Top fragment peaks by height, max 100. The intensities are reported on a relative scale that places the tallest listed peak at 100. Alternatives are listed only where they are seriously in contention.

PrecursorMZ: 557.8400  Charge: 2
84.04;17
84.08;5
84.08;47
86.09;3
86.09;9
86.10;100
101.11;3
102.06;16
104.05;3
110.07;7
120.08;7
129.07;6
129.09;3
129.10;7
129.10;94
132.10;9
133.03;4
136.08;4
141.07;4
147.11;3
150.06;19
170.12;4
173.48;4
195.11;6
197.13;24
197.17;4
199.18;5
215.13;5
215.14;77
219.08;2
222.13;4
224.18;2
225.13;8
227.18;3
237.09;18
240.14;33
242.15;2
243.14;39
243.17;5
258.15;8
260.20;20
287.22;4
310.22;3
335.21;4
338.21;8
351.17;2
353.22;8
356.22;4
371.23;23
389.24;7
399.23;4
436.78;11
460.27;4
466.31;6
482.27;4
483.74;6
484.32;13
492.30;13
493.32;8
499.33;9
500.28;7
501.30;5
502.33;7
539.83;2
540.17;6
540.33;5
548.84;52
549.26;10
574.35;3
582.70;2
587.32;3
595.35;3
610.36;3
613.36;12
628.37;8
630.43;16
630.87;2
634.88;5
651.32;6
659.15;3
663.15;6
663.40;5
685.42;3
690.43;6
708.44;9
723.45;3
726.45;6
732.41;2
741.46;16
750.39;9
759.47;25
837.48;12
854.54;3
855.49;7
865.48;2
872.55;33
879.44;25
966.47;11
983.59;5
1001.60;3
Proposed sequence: ELLEKLEKL (secure, 99%)
Chemical formula: C51H91N11O16; Mass error: +0.8 ppm; Matched intensity: 62%; Bonds covered: 8 of 8; Protein: CDK5 regulatory subunit-associated protein 2 (CDK5RAP2, Q96SN8); Protein positions: 1307-1315; Precursor neutral mass: 1113.665 Da; Stretches of unproven order: none
Matched peaks: y1 132.10, y2 260.20, y3 389.24, y4 502.33, y5 630.43, y6 759.47, y7 872.55, y7^2 436.78, y8^2 493.32, b2 243.14, b3 356.22, b5 613.36, b6 726.45, b7 855.49, b8 983.59, b8^2 492.30, y2-NH3 243.17, y3-H2O 371.23, y4-H2O 484.32, y6-H2O 741.46, y7-H2O 854.54, b2-H2O 225.13, b3-H2O 338.21, b5-H2O 595.35, b6-H2O 708.44, b7-H2O 837.48, a1 102.06, a2 215.14, p-H2O^2 548.84, int. LL-CO 199.18, int. LL 227.18, int. EK-H2O 240.14, int. EK 258.15, int. KLEK 499.33, int. EKLE 500.28, imm E-H2O 84.04, imm K-NH3 84.08, imm L/I 86.10, imm K 101.11

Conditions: Organism: Homo sapiens. Sample details: run type: fraction series; strain: SK-N-MC expressing HLA-A*02:01; material: cells; health: Ewing sarcoma; treatment: interferon gamma; dose: 100 IU/mL; time: 24 h; extract: HLA class I peptides (bb7.2 immunoprecipitation); fraction: 6. Note that the peptides were measured with no protease digestion. Mass spectrometer Orbitrap Fusion, fragmentation HCD.